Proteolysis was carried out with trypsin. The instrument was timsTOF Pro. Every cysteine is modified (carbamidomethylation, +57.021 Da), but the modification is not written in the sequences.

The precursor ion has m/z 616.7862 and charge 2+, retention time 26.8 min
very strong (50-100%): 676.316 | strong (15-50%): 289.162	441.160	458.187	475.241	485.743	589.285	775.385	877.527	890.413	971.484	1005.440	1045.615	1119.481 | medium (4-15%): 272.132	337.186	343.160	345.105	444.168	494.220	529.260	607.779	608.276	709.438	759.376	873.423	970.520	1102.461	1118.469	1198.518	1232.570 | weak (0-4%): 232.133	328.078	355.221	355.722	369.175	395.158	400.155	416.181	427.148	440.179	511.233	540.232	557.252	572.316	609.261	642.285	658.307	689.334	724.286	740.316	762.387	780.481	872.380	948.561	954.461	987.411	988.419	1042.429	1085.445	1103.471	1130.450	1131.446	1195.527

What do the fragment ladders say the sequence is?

Charge 2+ and m/z 616.7862 put the neutral mass of the precursor at 1231.558 Da.

y series, reading in from the C-terminus, initial value water plus a proton (19.018):
y(n) 289.162: +270.144 = a gap consistent with N + R
y(n) 475.241: +186.079 = W
y(n) 589.285: +114.044 = N
y(n) 676.316: +87.031 = S
y(n) 775.385: +99.069 = V
y(n) 890.413: +115.028 = D
y(n) 1005.440: +115.027 = D
y(n) 1119.481: +114.041 = N
Intact peptide (MH+) less the final y ion: 113.08 = L/I

From a start of one proton (1.007), the b ions read from the N-terminal end:
b(n) 343.160: +342.153 = an unresolved gap
b(n) 458.187: +115.027 = D
b(n) 557.252: +99.065 = V

What the steps support is LNDDVSNW<270.144>; they leave the rest open. Mass does not tell L from I, so L stands for either.

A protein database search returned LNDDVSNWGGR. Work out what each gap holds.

GGR weighs 270.144, for the gap of 270.144.
Whole peptide: calculated 1231.558 Da, measured 1231.558.

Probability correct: 0.99
Fragment ions: y(3)+ +GGR = 289.162, y(4)+ +W = 475.241, y(5)+ +N = 589.285, y(6)+ +S = 676.316, y(7)+ +V = 775.385, y(8)+ +D = 890.413, y(9)+ +D = 1005.440, y(10)+ +N = 1119.481, b(3)+ +LND = 343.160, b(4)+ +D = 458.187, b(5)+ +V = 557.252, y(3)-NH3+ = 272.132, y(6)-H2O+ = 658.307, y(9)-NH3+ = 988.419, y(9)-H2O++ = 494.220, y(10)-NH3+ = 1102.461, b(4)-H2O+ = 440.179, b(4)-NH3+ = 441.160, b(5)-NH3+ = 540.232, b(7)-H2O+ = 740.316, a(5)+ = 529.260, parent-H2O++ = 607.779, parent-NH3++ = 608.276, parent+ = 1232.570, int NDD = 345.105, int DVSN = 416.181, y(10)-NH3+ isotope = 1103.471